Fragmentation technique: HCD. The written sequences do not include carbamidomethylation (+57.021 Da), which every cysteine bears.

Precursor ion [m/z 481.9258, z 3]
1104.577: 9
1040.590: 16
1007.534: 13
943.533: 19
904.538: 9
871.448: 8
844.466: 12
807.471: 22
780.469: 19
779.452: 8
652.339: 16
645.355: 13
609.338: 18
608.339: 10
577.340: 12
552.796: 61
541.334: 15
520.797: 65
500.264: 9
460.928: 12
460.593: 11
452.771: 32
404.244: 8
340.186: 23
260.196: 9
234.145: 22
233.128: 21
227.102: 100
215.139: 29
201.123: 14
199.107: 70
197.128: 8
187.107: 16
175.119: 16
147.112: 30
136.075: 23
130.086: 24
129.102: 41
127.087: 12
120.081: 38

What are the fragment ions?
129.102 [y1-H2O], 130.086 [y1-NH3], 136.075 [Imm-Y], 147.112 [y1], 199.107 [a2], 201.123 [int LS], 227.102 [b2], 234.145 [y2], 340.186 [b3], 460.593 [prec-CH4SO^3+], 460.928 [prec-CH4SO^3+ isotope], 520.797 [y9-CH4SO^2+], 541.334 [y5], 552.796 [y9^2+], 577.340 [y10-CH4SO^2+], 609.338 [y10^2+], 780.469 [y7-CH4SO], 844.466 [y7], 943.533 [y8-CH4SO], 1007.534 [y8], 1040.590 [y9-CH4SO], 1104.577 [y9]

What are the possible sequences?
PELPYM[Oxidation]RPPLSK
Chance of being right: 99%

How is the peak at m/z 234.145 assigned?
That's y2 at m/z 234.145, in other words the last 2 residues (SK), charge 1+.